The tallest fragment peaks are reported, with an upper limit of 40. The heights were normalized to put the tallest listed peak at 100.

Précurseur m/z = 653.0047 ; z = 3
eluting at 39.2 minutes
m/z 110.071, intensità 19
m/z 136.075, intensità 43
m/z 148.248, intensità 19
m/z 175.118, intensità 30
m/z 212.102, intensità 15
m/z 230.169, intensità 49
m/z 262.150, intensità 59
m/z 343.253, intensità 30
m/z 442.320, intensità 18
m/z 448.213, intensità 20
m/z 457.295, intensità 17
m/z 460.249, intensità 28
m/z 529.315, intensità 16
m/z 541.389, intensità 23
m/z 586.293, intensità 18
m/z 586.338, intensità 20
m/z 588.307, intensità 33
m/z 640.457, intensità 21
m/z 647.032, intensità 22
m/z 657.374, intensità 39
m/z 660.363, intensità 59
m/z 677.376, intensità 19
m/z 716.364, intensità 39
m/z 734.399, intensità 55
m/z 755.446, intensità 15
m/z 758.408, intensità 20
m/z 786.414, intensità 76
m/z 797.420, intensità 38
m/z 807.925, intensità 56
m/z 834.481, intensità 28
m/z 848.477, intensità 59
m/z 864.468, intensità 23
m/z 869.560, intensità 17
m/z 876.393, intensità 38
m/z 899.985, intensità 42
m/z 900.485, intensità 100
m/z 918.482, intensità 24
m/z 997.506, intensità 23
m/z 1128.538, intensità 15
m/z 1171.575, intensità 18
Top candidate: (tmt)-ALN(deam)GAEPNYHSLPSTR
P(correct): 95%
Monoisotopic mass: 1955.9904 Da | Precursor mass error: +1.0 ppm | Explained intensity: 36% | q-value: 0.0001 | Protein's organism: Felis catus | Order taken from the database: A1-N3, P7-N8, S11-L12, P13-T15
Annotation: 175.118 y1; 460.249 y4; 660.363 y6; 797.420 y7; 1171.575 y10; 586.293 y10²⁺; 529.315 b3; 586.338 b4; 657.374 b5; 786.414 b6; 997.506 b8; 110.071 H immonium; 136.075 Y immonium; 230.169 cleaved tag

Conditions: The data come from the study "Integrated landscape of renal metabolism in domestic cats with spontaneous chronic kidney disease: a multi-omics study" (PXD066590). Organism of origin: Felis catus. Sample details: material: kidney medulla. enzyme=trypsin. For these measurements the instrument was Orbitrap Fusion Lumos.